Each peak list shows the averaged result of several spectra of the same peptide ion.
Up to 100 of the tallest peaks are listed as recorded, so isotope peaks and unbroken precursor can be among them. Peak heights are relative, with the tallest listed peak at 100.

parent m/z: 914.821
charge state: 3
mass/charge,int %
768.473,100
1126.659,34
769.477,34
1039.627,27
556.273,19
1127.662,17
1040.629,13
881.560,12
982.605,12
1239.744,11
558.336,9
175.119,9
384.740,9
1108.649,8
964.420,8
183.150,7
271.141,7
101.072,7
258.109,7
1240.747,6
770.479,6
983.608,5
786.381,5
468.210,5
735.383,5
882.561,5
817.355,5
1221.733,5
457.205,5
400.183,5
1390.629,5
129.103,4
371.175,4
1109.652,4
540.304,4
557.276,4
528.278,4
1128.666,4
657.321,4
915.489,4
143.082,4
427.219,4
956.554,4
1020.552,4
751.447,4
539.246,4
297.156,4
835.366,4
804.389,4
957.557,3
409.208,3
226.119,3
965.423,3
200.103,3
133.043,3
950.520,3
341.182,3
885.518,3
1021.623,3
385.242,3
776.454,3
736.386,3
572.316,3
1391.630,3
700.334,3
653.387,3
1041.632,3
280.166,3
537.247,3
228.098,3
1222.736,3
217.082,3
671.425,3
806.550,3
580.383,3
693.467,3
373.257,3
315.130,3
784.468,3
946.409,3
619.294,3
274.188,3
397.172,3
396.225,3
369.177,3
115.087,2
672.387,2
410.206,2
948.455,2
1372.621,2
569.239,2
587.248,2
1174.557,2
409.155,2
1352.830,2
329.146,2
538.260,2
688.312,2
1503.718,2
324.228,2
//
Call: AAQEGVTFC[Carbamidomethyl]PLSELLSGTLPLGQVVR (99%)
Modifications: carbamidomethylation on C9
Elemental formula: C121H200N32O38S
Fragment annotation:
y7	768.47
y11	1126.66
y7 M+1	769.48
y10	1039.63
b6	556.27
y11 M+1	1127.66
y10 M+1	1040.63
y8	881.56
y9	982.61
y12	1239.74
y5	558.34
y1	175.12
y7²⁺	384.74
y11-H2O	1108.65
b9	964.42
b3	271.14
immonium Q	101.07
internal-QE	258.11
y12 M+1	1240.75
y7 M+2	770.48
y9 M+1	983.61
b8-H2O	786.38
y8 M+1	882.56
y12-H2O	1221.73
b5	457.21
b4	400.18
b13	1390.63
internal-C[Carbamidomethyl]PL	371.18
y11-H2O M+1	1109.65
internal-PLSEL	540.30
b6 M+1	557.28
a6	528.28
y11 M+2	1128.67
b7	657.32
b2	143.08
internal-PLSE	427.22
y7-NH3	751.45
b6-NH3	539.25
b8	804.39
b9 M+1	965.42
internal-AQ	200.10
immonium C(cam)	133.04
y10-H2O	1021.62
y7²⁺ M+1	385.24
b13 M+1	1391.63
internal-PLSELL	653.39
y10 M+2	1041.63
y12-H2O M+1	1222.74
internal-SE	217.08
y6	671.43
y3	373.26
internal-QEG	315.13
b9-H2O	946.41
y2	274.19
internal-PLGQ	396.23
a2	115.09
b13-H2O	1372.62
b11	1174.56
internal-TFC[Carbamidomethyl]	409.16
y13	1352.83
internal-AQE	329.15
b6-H2O	538.26
b14	1503.72
internal-LPL	324.23

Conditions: Organism of origin: Escherichia coli. Acquired with HCD fragmentation.